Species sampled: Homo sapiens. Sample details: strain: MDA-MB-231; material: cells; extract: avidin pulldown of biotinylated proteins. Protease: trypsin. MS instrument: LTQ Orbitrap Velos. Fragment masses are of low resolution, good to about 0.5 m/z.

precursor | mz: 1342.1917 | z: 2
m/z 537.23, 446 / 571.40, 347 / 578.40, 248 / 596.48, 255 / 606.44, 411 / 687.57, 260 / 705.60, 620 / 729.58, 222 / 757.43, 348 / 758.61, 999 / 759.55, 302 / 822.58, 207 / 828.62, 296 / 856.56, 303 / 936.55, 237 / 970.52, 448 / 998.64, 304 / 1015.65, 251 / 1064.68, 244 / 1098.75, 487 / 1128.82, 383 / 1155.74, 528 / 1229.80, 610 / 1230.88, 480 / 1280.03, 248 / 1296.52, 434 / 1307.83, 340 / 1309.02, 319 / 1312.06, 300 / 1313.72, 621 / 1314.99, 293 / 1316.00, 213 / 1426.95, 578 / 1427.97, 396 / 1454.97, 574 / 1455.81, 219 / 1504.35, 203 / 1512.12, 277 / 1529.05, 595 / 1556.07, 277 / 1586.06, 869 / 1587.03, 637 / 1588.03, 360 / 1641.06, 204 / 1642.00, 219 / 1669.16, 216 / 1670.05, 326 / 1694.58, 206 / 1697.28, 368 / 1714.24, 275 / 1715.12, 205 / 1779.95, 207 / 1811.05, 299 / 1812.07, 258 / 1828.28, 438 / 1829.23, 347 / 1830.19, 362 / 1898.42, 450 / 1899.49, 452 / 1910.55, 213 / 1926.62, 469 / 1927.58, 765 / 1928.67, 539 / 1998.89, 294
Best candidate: (cam)-RVEESVVNQGWITLQEAGINLDR
Probability: 35%
Not ruled out: RVE(cam)ESVVNQGWITLQEAGINLDR (prob. 20%); RVEE(cam)SVVNQGWITLQEAGINLDR (prob. 20%)
Too few site-determining ions to place the modification firmly.
Observed mass: 2682.369 Da
Matched peaks under the best match:
m/z 537.23, 446 n/a / 571.40, 347 b(4) / 578.40, 248 n/a / 596.48, 255 n/a / 606.44, 411 n/a / 687.57, 260 y(6) / 705.60, 620 n/a / 729.58, 222 a(6) / 757.43, 348 b(6) / 758.61, 999 y(7) / 759.55, 302 y(7) 13C / 822.58, 207 n/a / 828.62, 296 a(7) / 856.56, 303 b(7) / 936.55, 237 n/a / 970.52, 448 n/a / 998.64, 304 n/a / 1015.65, 251 y(9) / 1064.68, 244 n/a / 1098.75, 487 b(9) / 1128.82, 383 y(10) / 1155.74, 528 b(10) / 1229.80, 610 y(11) / 1230.88, 480 y(11) 13C / 1280.03, 248 n/a / 1296.52, 434 n/a / 1307.83, 340 n/a / 1309.02, 319 n/a / 1312.06, 300 n/a / 1313.72, 621 n/a / 1314.99, 293 n/a / 1316.00, 213 n/a / 1426.95, 578 n/a / 1427.97, 396 n/a / 1454.97, 574 b(12) / 1455.81, 219 b(12) 13C / 1504.35, 203 n/a / 1512.12, 277 n/a / 1529.05, 595 y(13) / 1556.07, 277 b(13) / 1586.06, 869 y(14) / 1587.03, 637 y(14) 13C / 1588.03, 360 n/a / 1641.06, 204 a(14) / 1642.00, 219 n/a / 1669.16, 216 b(14) / 1670.05, 326 n/a / 1694.58, 206 n/a / 1697.28, 368 n/a / 1714.24, 275 y(15) / 1715.12, 205 y(15) 13C / 1779.95, 207 n/a / 1811.05, 299 y(16)-17 / 1812.07, 258 y(16)-17 13C / 1828.28, 438 y(16) / 1829.23, 347 y(16) 13C / 1830.19, 362 n/a / 1898.42, 450 n/a / 1899.49, 452 n/a / 1910.55, 213 n/a / 1926.62, 469 n/a / 1927.58, 765 n/a / 1928.67, 539 n/a / 1998.89, 294 n/a